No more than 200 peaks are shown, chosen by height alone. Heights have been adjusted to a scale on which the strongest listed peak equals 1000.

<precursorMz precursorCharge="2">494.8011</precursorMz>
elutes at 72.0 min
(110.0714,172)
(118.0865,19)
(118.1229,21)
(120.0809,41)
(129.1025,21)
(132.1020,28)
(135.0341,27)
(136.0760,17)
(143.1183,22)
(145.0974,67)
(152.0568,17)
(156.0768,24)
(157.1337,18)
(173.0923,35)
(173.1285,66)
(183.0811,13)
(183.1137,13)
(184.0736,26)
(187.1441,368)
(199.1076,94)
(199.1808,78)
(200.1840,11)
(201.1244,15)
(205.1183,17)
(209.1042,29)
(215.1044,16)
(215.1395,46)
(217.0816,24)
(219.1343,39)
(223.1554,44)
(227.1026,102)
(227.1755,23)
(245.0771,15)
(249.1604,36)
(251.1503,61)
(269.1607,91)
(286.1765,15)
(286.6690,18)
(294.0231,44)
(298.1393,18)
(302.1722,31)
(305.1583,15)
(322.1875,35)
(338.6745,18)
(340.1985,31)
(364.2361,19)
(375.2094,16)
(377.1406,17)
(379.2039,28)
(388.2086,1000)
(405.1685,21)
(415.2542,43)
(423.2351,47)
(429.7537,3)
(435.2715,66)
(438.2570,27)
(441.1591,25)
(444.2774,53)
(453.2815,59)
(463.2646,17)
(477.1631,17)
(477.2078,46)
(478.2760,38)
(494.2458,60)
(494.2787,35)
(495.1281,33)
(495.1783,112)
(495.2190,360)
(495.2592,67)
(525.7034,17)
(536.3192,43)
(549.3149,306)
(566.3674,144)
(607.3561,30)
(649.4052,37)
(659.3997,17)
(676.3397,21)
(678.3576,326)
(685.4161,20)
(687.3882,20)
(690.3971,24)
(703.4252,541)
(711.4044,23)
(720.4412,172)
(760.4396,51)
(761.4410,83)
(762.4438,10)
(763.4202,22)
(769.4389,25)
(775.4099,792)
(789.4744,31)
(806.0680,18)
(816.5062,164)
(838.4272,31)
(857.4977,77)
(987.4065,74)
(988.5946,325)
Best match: TAIHIIAHL [0.99]
PTMs: none; Calculated mass: 987.5866 Da; Precursor mass error: +1.1 ppm; Bond coverage: 8 of 8; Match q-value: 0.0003; Taxon: Homo sapiens; Precursor neutral mass: 987.588 Da
Fragment assignments:
imm. H	110.0714
y1	132.1020
a2	145.0974
b2	173.0923
y2-H2O	251.1503
y2	269.1607
b3	286.1765
y3-H2O	322.1875
y3	340.1985
internal IHI	364.2361
b4	423.2351
y4-H2O	435.2715
y8++	444.2774
y4	453.2815
b5	536.3192
y5	566.3674
b6	649.4052
y6	703.4252
b7	720.4412
y7	816.5062
b8	857.4977
precursor	988.5946

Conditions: The sample is from Homo sapiens. Experimental condition: material: primary tumor tissue (rectum); clinical group: rectum adenocarcinoma; extract: HLA class I peptides (W6/32 immunoprecipitation). Protease digestion: not performed. Instrument = Orbitrap Ascend.